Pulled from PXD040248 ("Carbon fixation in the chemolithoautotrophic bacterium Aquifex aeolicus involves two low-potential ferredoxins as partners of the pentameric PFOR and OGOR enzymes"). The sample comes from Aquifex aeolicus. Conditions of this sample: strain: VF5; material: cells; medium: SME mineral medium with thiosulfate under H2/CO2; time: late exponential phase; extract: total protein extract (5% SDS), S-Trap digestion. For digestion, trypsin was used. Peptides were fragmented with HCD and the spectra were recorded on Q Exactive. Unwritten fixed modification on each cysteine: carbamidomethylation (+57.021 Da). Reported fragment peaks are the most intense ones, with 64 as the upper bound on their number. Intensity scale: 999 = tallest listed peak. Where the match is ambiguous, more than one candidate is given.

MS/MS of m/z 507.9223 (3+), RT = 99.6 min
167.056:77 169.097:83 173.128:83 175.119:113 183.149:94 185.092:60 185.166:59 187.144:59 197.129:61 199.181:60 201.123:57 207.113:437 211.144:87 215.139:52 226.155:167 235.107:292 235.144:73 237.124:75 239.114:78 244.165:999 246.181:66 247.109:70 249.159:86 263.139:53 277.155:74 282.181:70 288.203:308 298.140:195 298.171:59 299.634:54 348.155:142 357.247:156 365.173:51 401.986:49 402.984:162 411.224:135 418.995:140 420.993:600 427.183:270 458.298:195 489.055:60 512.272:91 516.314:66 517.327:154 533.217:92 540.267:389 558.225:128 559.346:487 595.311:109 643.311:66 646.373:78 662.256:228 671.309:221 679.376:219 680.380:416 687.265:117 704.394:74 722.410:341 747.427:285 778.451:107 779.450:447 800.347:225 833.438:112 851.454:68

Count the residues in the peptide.
Length: 13 residues.

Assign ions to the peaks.
244.165 [y2], 357.247 [y3], 458.298 [y4], 559.346 [y5], 722.410 [y6], 851.454 [y7], 211.144 [b2], 282.181 [b3], 411.224 [b4], 540.267 [b5], 671.309 [b6], 800.347 [b7], 226.155 [y2-H2O], 704.394 [y6-H2O], 833.438 [y7-H2O], 183.149 [a2], 512.272 [a5], 643.311 [a6], 298.140 [internal PAE], 427.183 [internal PAEE], 558.225 [internal PAEEM], 687.265 [internal PAEEME]

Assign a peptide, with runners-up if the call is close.
LPAEEMEYTTLPK
P(correct): 0.99

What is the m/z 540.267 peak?
m/z 540.267 is identified as b5, representing the first 5 residues (LPAEE), charge 1+.

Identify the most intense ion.
The signal at m/z 244.165 is annotated y2: the last 2 residues (PK), charge 1+.

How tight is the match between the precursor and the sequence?
The calculated m/z comes out at 507.9217, for an error of +1.2 ppm.